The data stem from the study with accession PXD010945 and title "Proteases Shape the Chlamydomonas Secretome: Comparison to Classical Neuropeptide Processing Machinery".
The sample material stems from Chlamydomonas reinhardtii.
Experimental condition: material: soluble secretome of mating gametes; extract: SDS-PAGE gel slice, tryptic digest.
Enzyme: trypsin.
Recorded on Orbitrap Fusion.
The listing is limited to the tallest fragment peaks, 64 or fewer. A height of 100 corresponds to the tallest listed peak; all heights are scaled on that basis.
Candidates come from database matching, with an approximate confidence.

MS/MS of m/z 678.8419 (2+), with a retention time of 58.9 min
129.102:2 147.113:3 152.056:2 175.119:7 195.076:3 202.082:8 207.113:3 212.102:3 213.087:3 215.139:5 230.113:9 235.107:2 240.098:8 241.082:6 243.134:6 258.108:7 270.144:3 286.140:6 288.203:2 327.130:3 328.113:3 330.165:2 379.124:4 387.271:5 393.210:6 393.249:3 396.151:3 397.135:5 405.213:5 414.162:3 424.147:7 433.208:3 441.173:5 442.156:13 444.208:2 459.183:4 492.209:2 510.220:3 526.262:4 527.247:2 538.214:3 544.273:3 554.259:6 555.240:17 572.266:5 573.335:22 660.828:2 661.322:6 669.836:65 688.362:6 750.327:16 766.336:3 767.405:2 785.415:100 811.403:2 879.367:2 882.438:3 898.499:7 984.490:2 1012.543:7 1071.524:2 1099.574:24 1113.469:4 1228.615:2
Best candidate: QESNLPDGEVLR, probability 0.99
Modifications: none; Elemental formula: C56H93N17O22; Monoisotopic mass: 1355.6681 Da; Precursor mass error: +0.8 ppm; Intensity explained: 75%; Bond coverage: 10 of 11; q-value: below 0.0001; Organism: Chlamydomonas reinhardtii; Measured neutral mass: 1355.669 Da; Residues the ladder does not order: G8-E9
Peak assignments:
175.119,y1
288.203,y2
387.271,y3
573.335,y5
688.362,y6
785.415,y7
393.210,y7 2+
898.499,y8
1012.543,y9
1099.574,y10
1228.615,y11
258.108,b2
459.183,b4
572.266,b5
767.405,y7-H2O
240.098,b2-H2O
241.082,b2-NH3
327.130,b3-H2O
328.113,b3-NH3
441.173,b4-H2O
442.156,b4-NH3
554.259,b5-H2O
555.240,b5-NH3
766.336,b7-H2O
230.113,a2
544.273,a5
669.836,precursor-H2O 2+
202.082,internal-SN
213.087,internal-PD
286.140,internal-GEV
444.208,internal-ESNL